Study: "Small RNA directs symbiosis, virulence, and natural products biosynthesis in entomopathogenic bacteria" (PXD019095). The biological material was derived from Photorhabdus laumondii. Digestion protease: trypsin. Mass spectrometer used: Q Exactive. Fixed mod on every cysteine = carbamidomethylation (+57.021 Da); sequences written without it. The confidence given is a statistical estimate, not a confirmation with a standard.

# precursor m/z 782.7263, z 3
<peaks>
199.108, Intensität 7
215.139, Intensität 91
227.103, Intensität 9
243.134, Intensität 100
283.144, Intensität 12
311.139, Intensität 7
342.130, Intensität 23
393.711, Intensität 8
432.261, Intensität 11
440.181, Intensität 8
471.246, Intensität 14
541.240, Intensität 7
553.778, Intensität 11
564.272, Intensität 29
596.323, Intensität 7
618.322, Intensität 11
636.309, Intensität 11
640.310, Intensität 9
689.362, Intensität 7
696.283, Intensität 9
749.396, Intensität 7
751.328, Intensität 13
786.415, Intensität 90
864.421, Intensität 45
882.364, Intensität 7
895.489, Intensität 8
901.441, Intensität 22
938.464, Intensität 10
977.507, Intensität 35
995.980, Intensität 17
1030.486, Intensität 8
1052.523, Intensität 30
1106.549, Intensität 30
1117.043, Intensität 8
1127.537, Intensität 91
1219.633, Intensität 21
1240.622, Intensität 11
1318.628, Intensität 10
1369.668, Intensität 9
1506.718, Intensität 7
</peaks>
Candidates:
1. LEIDIQQHEIPEDPAGEWVK (confidence 99%)
Molecular formula: C105H160N26O35
Calculated mass: 2345.1539 Da
Mass error: +1.3 ppm
Intensity explained: 83%
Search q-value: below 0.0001
Neutral mass: 2345.157 Da
What each peak is: 432.261 y3 +WVK, 618.322 y5 +GE, 689.362 y6 +A, 786.415 y7 +P, 393.711 y7++, 901.441 y8 +D, 1030.486 y9 +E, 1127.537 y10 +P, 564.272 y10++, 1240.622 y11 +I, 1369.668 y12 +E, 1506.718 y13 +H, 938.464 y16++ +IQQ, 995.980 y17++ +D, 1052.523 y18++ +I, 1117.043 y19++ +E, 243.134 b2 +LE, 471.246 b4 +ID, 977.507 b8, 1106.549 b9 +E, 553.778 b9++, 1219.633 b10 +I, 215.139 a2, 199.108 internal-PE-CO, 227.103 internal-PE, 342.130 internal-PED, 541.240 internal-PAGEW, 640.310 internal-PAGEWV